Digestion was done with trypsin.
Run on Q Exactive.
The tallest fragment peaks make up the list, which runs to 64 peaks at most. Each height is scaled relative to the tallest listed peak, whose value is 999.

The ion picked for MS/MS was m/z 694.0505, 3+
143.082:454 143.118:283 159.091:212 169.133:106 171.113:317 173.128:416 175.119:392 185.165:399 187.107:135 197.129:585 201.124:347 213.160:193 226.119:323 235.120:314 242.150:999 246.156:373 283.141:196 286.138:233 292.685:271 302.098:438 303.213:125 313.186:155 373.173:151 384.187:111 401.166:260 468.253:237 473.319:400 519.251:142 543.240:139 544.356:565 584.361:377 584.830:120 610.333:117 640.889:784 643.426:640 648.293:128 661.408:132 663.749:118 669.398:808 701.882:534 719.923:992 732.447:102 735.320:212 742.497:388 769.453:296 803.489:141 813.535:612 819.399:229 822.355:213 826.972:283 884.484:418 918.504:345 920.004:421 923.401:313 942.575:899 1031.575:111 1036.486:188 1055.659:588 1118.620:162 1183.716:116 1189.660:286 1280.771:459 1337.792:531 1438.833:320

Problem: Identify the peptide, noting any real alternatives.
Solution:
1. AAVADDVTGPQLEAVVAGLRK - very high, 99%

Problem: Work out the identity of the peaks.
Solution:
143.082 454 b2
143.118 283 internal AV-CO
159.091 212 ?
169.133 106 ?
171.113 317 internal AV
173.128 416 internal VT-CO
175.119 392 ?
185.165 399 ?
187.107 135 ?
197.129 585 ?
201.124 347 internal VT
213.160 193 ?
226.119 323 internal PQ
235.120 314 ?
242.150 999 b3
246.156 373 ?
283.141 196 internal GPQ
286.138 233 internal VAD
292.685 271 ?
302.098 438 internal ADD
303.213 125 y2
313.186 155 b4
373.173 151 internal DVTG
384.187 111 internal TGPQ
401.166 260 internal VADD
468.253 237 ?
473.319 400 y4
519.251 142 ?
543.240 139 b6
544.356 565 y5
584.361 377 ?
584.830 120 ?
610.333 117 ?
640.889 784 y12++
643.426 640 y6
648.293 128 ?
661.408 132 ?
663.749 118 ?
669.398 808 y13++
701.882 534 ?
719.923 992 y14++
732.447 102 ?
735.320 212 ?
742.497 388 y7
769.453 296 y15++
803.489 141 ?
813.535 612 y8
819.399 229 ?
822.355 213 ?
826.972 283 y16++
884.484 418 y17++
918.504 345 ?
920.004 421 y18++
923.401 313 ?
942.575 899 y9
1031.575 111 ?
1036.486 188 ?
1055.659 588 y10
1118.620 162 ?
1183.716 116 y11
1189.660 286 ?
1280.771 459 y12
1337.792 531 y13
1438.833 320 y14